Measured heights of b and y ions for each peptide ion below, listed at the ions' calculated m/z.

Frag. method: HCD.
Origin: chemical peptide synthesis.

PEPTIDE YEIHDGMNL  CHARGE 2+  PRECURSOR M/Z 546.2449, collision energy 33
[
132.102 ... 100 y1
246.145 ... 26 y2
293.113 ... 47 b2
358.156 ... 19 b6²⁺
543.256 ... 54 b4
658.283 ... 37 b5
686.293 ... 26 y6
715.305 ... 72 b6
846.345 ... 87 b7
960.388 ... 69 b8
]

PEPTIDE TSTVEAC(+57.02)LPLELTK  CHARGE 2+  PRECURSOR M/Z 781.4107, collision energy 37
[
147.113 ... 11 y1
189.087 ... 12 b2
248.160 ... 21 y2
290.135 ... 14 b3
361.245 ... 21 y3
389.203 ... 2 b4
490.287 ... 22 y4
603.371 ... 5 y5
700.424 ... 100 y6
813.508 ... 15 y7
973.539 ... 18 y8
1044.576 ... 23 y9
1173.618 ... 23 y10
1272.687 ... 6 y11
]

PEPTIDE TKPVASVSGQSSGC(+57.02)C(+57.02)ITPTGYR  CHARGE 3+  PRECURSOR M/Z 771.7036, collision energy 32
[
175.119 ... 11 y1
230.150 ... 16 b2
297.156 ... 18 y5²⁺
338.182 ... 2 y2
347.680 ... 4 y6²⁺
395.204 ... 12 y3
426.271 ... 4 b4
478.264 ... 2 b10²⁺
496.251 ... 10 y4
497.308 ... 2 b5
564.252 ... 4 y9²⁺
584.340 ... 2 b6
593.304 ... 100 y5
683.409 ... 9 b7
694.352 ... 83 y6
753.837 ... 2 b15²⁺
770.441 ... 4 b8
807.436 ... 33 y7
827.462 ... 2 b9
955.521 ... 6 b10
967.467 ... 36 y8
1042.553 ... 5 b11
1127.497 ... 10 y9
1184.519 ... 15 y10
1271.551 ... 10 y11
1346.637 ... 2 b14
1358.583 ... 9 y12
1619.752 ... 2 b16
]

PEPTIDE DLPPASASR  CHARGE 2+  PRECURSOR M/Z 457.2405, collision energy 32
[
175.119 ... 2 y1
229.118 ... 5 b2
262.151 ... 1 y2
294.659 ... 43 y6²⁺
326.171 ... 1 b3
333.188 ... 1 y3
343.185 ... 100 y7²⁺
420.220 ... 6 y4
491.257 ... 11 y5
588.310 ... 64 y6
685.363 ... 28 y7
]

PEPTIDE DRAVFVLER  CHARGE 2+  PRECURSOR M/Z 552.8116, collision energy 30
[
175.119 ... 23 y1
272.135 ... 5 b2
304.162 ... 2 y2
343.172 ... 1 b3
417.246 ... 4 y3
417.248 ... 4 y7²⁺
442.241 ... 1 b4
495.298 ... 100 y8²⁺
516.314 ... 4 y4
589.309 ... 3 b5
663.382 ... 14 y5
688.378 ... 11 b6
762.451 ... 7 y6
801.462 ... 8 b7
833.488 ... 15 y7
930.504 ... 17 b8
]